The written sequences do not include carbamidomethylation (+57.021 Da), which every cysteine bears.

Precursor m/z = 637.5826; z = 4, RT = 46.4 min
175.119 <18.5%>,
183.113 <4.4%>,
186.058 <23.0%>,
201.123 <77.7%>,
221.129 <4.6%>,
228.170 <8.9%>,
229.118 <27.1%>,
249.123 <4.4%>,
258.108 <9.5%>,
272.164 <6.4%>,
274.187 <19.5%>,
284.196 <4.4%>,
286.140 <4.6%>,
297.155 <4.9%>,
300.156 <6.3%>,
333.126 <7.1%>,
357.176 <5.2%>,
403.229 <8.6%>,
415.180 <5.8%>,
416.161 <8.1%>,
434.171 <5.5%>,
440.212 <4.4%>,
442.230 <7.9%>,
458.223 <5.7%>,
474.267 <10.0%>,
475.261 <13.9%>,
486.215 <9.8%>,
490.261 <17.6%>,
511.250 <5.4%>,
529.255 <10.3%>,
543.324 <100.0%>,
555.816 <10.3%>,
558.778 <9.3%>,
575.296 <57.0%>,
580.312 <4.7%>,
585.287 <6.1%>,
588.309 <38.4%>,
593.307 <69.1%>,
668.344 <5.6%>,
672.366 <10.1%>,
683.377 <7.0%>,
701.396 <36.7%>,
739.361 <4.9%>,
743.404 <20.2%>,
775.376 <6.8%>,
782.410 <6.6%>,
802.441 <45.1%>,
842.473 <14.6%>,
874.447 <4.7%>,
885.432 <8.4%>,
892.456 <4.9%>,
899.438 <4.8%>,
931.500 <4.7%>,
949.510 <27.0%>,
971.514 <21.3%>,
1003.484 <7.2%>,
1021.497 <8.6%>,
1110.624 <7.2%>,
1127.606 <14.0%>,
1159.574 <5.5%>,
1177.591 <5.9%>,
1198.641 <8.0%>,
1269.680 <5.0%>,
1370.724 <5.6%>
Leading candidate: unidentified

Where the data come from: The sample: method: data-dependent acquisition. Digestion was done with trypsin. Peptides were fragmented with HCD.